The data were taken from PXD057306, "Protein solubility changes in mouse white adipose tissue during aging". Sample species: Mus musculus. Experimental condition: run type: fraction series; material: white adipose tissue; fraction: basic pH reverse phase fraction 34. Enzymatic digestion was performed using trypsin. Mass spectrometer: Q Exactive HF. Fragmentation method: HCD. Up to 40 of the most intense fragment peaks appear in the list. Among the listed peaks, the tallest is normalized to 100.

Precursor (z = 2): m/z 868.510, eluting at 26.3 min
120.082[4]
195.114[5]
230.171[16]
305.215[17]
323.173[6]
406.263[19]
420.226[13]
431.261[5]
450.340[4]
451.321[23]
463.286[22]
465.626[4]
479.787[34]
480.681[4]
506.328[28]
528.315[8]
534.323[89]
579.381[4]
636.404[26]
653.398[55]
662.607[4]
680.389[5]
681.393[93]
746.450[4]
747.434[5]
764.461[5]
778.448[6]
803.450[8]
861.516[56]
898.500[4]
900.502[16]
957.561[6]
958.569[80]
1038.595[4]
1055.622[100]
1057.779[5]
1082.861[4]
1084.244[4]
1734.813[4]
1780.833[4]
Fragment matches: 451.321 y1 | 579.381 y2 | 636.404 y3 | 764.461 y4 | 861.516 y5 | 431.261 y5²⁺ | 958.569 y6 | 479.787 y6²⁺ | 1055.622 y7 | 528.315 y7²⁺ | 406.263 b1 | 463.286 b2 | 534.323 b3 | 681.393 b4 | 778.448 b5 | 746.450 y4-H2O | 747.434 y4-NH3 | 1038.595 y7-NH3 | 506.328 a3 | 653.398 a4 | 195.114 internal PP | 323.173 internal PPQ | 420.226 internal PPPQ | 120.082 imm(F) | 305.215 intact tag
Sequence: [+304.2071]-TGAFPPPQGQK[+304.2071]
Conf.: almost certain, 99%
Mods: a TMTpro tag on the N-terminus and a TMTpro tag on K11
Formula: C67[13C]14H128N16[15N]4O21
Bond coverage: 10 of 10
Protein match: Acyl-CoA:lysophosphatidylglycerol acyltransferase 1 (Lpgat1, Q91YX5)
Protein's organism: Mus musculus
Neutral mass: 1735.005 Da
Order not fixed by the main ion series: none